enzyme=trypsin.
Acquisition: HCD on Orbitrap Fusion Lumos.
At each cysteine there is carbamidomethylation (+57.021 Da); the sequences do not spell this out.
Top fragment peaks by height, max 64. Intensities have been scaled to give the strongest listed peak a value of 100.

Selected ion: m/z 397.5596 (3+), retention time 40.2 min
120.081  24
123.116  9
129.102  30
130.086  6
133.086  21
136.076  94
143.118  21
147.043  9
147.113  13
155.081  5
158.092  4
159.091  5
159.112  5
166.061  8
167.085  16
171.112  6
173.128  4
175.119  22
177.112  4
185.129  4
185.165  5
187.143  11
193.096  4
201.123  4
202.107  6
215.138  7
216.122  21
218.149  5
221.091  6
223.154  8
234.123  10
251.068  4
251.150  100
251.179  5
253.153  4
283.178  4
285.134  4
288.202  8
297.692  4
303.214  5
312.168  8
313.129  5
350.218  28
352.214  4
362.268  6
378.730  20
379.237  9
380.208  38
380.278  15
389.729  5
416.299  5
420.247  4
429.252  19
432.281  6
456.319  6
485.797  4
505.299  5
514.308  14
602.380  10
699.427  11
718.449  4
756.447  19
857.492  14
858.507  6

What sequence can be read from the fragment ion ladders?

Charge 3+ and m/z 397.5596 put the neutral mass of the precursor at 1189.657 Da.

Take water plus a proton (19.018) as the start and read the y series from the C-terminus:
y1 175.119: +156.101 = R
y2 303.214: +128.095 = K
y3 416.299: +113.085 = L/I
y4 602.380: +186.081 = W
y5 699.427: +97.047 = P
y6 756.447: +57.020 = G
y7 857.492: +101.045 = T
From the final y ion to the whole peptide (MH+): 333.17 = residues left unassigned

Putting the steps together: <333.17>TGPWLKR. This is not a full sequence. Each L may be isoleucine.

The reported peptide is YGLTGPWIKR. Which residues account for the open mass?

333.17 Da is YGL, whose residues add up to 333.169.
Peptide mass: 1189.661 Da (calculated).

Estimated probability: 0.99
Fragment assignments: 136.076 imm Y; 350.218 y5²⁺; 175.119 y1; 378.730 y6²⁺; 429.252 y7²⁺; 756.447 y6; 857.492 y7; 514.308 y9²⁺; 699.427 y5; 602.380 y4; 221.091 b2; 416.299 y3; 505.299 y9-H2O²⁺; 159.091 imm W; 303.214 y2; 420.247 y7-H2O²⁺; 485.797 y8²⁺; 158.092 y1-NH3; 193.096 a2